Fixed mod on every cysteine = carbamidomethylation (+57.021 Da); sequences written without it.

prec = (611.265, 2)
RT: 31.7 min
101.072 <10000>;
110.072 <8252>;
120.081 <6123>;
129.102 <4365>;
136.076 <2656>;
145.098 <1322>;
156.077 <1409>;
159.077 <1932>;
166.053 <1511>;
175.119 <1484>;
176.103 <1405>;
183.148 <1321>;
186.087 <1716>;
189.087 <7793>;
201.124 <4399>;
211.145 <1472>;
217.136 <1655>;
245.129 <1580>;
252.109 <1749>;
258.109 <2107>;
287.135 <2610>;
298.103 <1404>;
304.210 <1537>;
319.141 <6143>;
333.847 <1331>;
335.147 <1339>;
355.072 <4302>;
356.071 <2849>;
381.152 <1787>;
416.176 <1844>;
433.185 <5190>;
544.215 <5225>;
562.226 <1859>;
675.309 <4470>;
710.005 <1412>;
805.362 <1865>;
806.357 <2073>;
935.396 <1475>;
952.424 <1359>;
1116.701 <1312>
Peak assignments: {"imm(Q)": 101.072, "imm(H)": 110.072, "y2": 319.141, "y5-18": 544.215, "y4": 433.185, "y6": 675.309, "imm(Y)": 136.076, "b3": 287.135, "y7": 806.357, "b2": 159.077, "y5": 562.226, "b4": 416.176, "internal-EGGH": 381.152, "internal-GGH": 252.109, "y8": 935.396}
ID: TGQEMIEGGHY
Assignment confidence: near certain
Monoisotopic mass: 1220.5132 Da
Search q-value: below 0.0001
Protein: Spectrin alpha chain, erythrocytic 1 (SPTA1, P02549)
Taxon: Homo sapiens
Cleavage: one end was not made by the enzyme

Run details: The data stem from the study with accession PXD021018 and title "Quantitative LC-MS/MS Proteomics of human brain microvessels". Sampled organism(s): Homo sapiens. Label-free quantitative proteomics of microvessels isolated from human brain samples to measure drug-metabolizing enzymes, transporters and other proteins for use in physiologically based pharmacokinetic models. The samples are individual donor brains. The sample was digested using trypsin. Instrument: Q Exactive HF, HCD.